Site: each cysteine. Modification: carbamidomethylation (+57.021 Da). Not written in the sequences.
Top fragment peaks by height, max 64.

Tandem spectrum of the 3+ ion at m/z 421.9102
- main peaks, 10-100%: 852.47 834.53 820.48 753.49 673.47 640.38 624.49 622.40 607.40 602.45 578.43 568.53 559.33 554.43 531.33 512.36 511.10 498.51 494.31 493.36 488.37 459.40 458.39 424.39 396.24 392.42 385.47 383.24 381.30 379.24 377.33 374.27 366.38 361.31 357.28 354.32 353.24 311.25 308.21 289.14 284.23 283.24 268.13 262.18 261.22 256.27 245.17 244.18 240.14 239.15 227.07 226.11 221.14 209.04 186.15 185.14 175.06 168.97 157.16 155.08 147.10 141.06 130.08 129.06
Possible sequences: {"KDPAVIEHLNK": 0.99}
Modifications: none | Elemental formula: C56H94N16O17 | Monoisotopic mass: 1262.6983 Da | Matched intensity: 28% | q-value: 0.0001 | Order taken from the database: P3-A4, V5-I6, E7-H8
Fragment assignments: 129.06 y1-H2O, 147.10 y1, 226.11 b2-H2O, 244.18 b2, 256.27 b5^2+ or y4^2+, 261.22 y2, 357.28 y3-NH3, 374.27 y3, 377.33 y6^2+ or b7^2+, 511.10 y9^2+, 559.33 b10^2+, 568.53 y10^2+, 624.49 b6, 640.38 y5, 753.49 y6 or b7, 852.47 y7

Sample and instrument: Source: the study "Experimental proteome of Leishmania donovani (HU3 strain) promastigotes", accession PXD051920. Sample: Leishmania donovani. Mid-log promastigotes lysed in SDS/urea buffer; S-Trap trypsin digestion or short-run SDS-PAGE in-gel digestion with trypsin or chymotrypsin; C18 desalting; nanoLC (180 min gradient, C18) on LTQ-Orbitrap Velos Pro, top-20 DDA with dynamic exclusion. Proteins were proteolysed with trypsin. Instrument used: LTQ Orbitrap Velos. MS2 resolution: low (0.5 m/z tolerance).